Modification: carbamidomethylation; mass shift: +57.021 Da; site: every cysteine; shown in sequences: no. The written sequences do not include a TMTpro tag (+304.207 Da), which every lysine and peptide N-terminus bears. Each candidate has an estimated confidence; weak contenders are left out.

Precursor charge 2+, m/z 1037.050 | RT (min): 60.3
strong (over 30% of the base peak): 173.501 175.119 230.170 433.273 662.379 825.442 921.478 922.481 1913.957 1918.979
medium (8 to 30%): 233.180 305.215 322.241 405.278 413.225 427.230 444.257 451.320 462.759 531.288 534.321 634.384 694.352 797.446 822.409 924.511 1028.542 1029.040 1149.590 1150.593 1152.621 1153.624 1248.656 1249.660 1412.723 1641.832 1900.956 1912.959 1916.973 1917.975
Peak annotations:
175.12	y1
305.22	cleaved tag
405.28	a1
427.23	y4-NH3
433.27	b1
444.26	y4
531.29	y5
534.32	b2
634.38	a3
662.38	b3
694.35	y6
797.45	a4
822.41	y7
825.44	b4
921.48	y8
922.48	y8 isotope
924.51	b5
1028.54	precursor-NH3^2
1029.04	precursor-NH3^2 isotope
1149.59	y10
1150.59	y10 isotope
1152.62	b7
1153.62	b7 isotope
1248.66	y11
1249.66	y11 isotope
Match: QTQYVLDVQYSPTAR
How sure: 0.99
Runners-up: none
Mods: only the fixed ones
Bond coverage: 11 of 14
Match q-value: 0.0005
Species: Rattus norvegicus
Measured neutral mass: 2072.085 Da
Order not shown by the fragments: L6-D7, P12-A14

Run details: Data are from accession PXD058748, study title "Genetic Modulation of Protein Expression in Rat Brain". Species sampled: Rattus norvegicus. Protein cleavage by trypsin. Recorded with HCD fragmentation (instrument: Orbitrap Fusion).